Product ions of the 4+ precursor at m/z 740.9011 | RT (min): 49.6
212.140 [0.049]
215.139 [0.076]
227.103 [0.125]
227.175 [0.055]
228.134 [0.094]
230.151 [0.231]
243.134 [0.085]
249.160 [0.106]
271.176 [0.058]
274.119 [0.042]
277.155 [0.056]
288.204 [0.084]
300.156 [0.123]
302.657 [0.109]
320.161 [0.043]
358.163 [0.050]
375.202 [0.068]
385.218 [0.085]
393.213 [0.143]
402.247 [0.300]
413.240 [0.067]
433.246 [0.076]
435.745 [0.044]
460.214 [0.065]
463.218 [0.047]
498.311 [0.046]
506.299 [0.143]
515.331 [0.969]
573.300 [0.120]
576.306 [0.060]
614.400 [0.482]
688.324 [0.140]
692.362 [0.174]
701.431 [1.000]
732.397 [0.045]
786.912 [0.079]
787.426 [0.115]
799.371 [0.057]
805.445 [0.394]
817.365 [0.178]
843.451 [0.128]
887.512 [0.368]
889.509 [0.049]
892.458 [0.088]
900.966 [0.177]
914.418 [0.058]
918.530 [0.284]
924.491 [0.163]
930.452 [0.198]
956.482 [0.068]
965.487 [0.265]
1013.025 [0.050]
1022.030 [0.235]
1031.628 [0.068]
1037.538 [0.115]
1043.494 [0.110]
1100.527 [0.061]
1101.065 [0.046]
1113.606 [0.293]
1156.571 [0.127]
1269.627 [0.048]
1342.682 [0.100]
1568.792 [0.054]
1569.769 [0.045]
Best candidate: TKYIGELILEDLTRSDPEWSVINLR
Estimated confidence: confident
Elemental formula: C133H214N34O42 | Calculated monoisotopic mass: 2959.5655 Da | Mass error: +3.3 ppm | Backbone bonds with an ion: 17 of 24 | Taxon: Echinococcus multilocularis | Order taken from the database: T1-K2, G5-E6, T13-D16, P17-E18, L24-R25
Fragment annotation: b2-18 = 212.140; internal-LT = 215.139; internal-PE = 227.103; internal-LI = 227.175; internal-IN = 228.134; b2 = 230.151; internal-EL = 243.134; internal-YI-28 = 249.160; y2-17 = 271.176; internal-WS = 274.119; internal-YI = 277.155; y2 = 288.204; internal-IGE = 300.156; internal-LED = 358.163; b3-18 = 375.202; y3-17 = 385.218; b3 = 393.213; y3 = 402.247; internal-IGEL = 413.240; y7-17^2 = 435.745; internal-TRSD = 460.214; internal-YIGE = 463.218; b4 = 506.299; y4 = 515.331; y5 = 614.400; b6 = 692.362; y6 = 701.431; y13^2 = 786.912; b7 = 805.445; y14^2 = 843.451; y7 = 887.512; y15-17^2 = 892.458; y15^2 = 900.966; b8 = 918.530; b16^2 = 924.491; y16-18^2 = 956.482; y16^2 = 965.487; y17-18^2 = 1013.025; y17^2 = 1022.030; b18^2 = 1037.538; y9 = 1113.606

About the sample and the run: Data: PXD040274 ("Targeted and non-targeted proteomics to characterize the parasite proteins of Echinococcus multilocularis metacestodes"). Organism(s): Echinococcus multilocularis. Experimental condition: material: metacestode vesicle tissue; method: nanoLC C18, Q Exactive, data-dependent label-free. The sample was digested using trypsin. Fragmentation | HCD.